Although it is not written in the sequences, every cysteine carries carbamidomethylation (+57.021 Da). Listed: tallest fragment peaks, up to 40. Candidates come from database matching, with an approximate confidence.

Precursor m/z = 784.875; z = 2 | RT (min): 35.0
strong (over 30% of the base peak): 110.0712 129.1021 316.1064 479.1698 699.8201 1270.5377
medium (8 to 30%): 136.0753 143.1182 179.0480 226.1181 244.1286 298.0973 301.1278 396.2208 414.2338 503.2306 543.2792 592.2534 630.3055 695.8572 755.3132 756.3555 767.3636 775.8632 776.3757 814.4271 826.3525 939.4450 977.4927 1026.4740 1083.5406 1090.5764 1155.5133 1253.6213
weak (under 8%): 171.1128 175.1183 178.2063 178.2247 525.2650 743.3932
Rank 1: GLKDESLAYIYHC [99%]
Share of listed intensity explained: 79%
Bond coverage: 12 of 12
Residues the ladder does not order: none
Peak assignments: 316.1064 -> y2 | 479.1698 -> y3 | 1270.5377 -> y10 | 699.8201 -> y11++ | 110.0712 -> H immonium | 826.3525 -> y6 | 755.3132 -> y5 | 1026.4740 -> y8 | 414.2338 -> b4 | 301.1278 -> int. YH | 592.2534 -> y4 | 1155.5133 -> y9 | 977.4927 -> b9 | 143.1182 -> a2 | 939.4450 -> y7 | 775.8632 -> p-H2O++ | 136.0753 -> Y immonium | 179.0480 -> y1 | 1090.5764 -> b10 | 543.2792 -> b5 | 756.3555 -> y12++ | 695.8572 -> b12++ | 630.3055 -> b6 | 244.1286 -> int. KD | 814.4271 -> b8 | 298.0973 -> y2-H2O | 776.3757 -> p-H2O++ isotope | 396.2208 -> b4-H2O | 743.3932 -> b7 | 525.2650 -> b5-H2O | 171.1128 -> b2

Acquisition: The sample: run type: standard; material: synthetic tryptic peptide pool. The fragmentation method was HCD, and the measurements were made on Orbitrap Fusion ETD. These are synthetic peptides, not a digest.